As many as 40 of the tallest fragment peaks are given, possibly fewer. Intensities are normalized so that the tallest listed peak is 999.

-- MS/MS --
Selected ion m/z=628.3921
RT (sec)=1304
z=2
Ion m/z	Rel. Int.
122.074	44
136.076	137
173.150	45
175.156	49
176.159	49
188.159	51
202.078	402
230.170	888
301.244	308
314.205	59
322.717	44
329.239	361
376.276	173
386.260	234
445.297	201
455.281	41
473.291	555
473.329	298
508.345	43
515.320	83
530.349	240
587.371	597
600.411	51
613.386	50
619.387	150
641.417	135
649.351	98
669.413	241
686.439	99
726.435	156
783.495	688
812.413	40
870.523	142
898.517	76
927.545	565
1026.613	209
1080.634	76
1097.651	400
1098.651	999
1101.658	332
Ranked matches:
#1 [TMT6plex]-VGSPVGGPK[TMT6plex]: 99%
Molecular formula: C51[13C]8H100N12[15N]2O15 | Intensity explained: 65% | Bonds covered: 8 of 8 | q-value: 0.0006
Peaks accounted for:
intact tag 230.170
y6 783.495
y4 587.371
y8 927.545
b3 473.291
b1 329.239
a1 301.244
y2 473.329
b5 669.413
y3 530.349
b2 386.260
a3 445.297
y1 376.276
b6 726.435
p-18(2+) 619.387
y7 870.523
a5 641.417
y5 686.439
b3-18 455.281

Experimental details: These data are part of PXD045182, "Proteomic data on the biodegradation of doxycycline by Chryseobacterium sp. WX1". Biological source: Chryseobacterium sp. P567. Sample conditions: strain: WX1; material: cells; time: 24 h; medium: doxycycline degradation medium. Digestion protease: trypsin. The instrument in this experiment was Orbitrap Exploris 480; ions were fragmented by HCD.